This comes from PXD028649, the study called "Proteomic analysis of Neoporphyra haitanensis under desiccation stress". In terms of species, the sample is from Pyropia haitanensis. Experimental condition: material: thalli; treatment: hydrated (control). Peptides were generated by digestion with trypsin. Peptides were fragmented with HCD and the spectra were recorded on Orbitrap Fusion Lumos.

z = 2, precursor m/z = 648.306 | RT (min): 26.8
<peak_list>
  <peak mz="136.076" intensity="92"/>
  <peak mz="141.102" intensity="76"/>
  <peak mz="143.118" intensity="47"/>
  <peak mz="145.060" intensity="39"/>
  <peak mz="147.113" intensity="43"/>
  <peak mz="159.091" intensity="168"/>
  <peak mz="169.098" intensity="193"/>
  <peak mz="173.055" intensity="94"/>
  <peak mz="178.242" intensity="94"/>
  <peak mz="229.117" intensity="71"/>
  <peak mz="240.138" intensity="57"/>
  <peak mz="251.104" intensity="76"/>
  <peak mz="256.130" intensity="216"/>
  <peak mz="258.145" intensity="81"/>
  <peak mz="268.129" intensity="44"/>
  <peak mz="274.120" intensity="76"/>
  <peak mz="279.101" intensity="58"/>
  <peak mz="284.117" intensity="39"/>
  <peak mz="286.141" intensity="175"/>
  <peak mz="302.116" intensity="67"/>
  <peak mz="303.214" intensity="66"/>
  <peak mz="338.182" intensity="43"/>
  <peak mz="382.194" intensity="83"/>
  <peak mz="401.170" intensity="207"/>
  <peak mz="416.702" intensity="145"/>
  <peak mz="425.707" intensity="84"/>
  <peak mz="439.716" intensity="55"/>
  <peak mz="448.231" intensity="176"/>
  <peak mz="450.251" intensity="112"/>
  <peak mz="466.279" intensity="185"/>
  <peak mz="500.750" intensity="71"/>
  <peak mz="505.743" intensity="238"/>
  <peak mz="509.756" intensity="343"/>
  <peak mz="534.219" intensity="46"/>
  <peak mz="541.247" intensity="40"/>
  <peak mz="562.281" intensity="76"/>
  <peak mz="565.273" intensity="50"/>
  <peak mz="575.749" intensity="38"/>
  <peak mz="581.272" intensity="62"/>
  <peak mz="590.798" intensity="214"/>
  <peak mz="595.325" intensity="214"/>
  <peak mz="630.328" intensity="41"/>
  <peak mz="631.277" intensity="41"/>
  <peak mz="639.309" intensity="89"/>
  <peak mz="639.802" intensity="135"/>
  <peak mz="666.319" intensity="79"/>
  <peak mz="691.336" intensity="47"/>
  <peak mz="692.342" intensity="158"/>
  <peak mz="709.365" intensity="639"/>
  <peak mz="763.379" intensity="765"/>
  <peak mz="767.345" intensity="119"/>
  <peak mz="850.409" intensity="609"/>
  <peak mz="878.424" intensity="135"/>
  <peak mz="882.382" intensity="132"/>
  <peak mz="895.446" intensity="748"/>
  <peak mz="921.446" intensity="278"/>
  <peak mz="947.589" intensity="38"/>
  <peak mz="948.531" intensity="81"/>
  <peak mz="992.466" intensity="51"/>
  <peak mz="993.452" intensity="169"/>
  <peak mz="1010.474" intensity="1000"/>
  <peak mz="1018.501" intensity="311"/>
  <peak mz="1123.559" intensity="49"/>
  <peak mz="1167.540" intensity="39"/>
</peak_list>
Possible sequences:
1. DGLN[+0.9840]WNEYRK (0.99)
Modifications: deamidation on N4 | Molecular formula: C57H82N16O19 | Monoisotopic mass: 1294.5942 Da | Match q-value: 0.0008 | Source protein: Uncharacterized protein (I4F81_010213, A0ACC3CD10) | Protein positions: 330-339 | Neutral mass: 1294.597 Da | Order not shown by the fragments: none
Fragment annotation: imm(Y) 136.076; a2 145.060; y1 147.113; imm(W) 159.091; b2 173.055; a3 258.145; b3-H2O 268.129; internal-N[+0.9840]W-CO 274.120; b3 286.141; internal-N[+0.9840]W 302.116; y2 303.214; b4 401.170; y6-NH3^2 439.716; y6^2 448.231; y3 466.279; y7^2 505.743; y8^2 562.281; y9^2 590.798; y4 595.325; precursor-H2O^2 639.309; precursor-NH3^2 639.802; y5-NH3 692.342; y5 709.365; y6-NH3 878.424; y6 895.446; y7-H2O 992.466; y7-NH3 993.452; y7 1010.474; y8 1123.559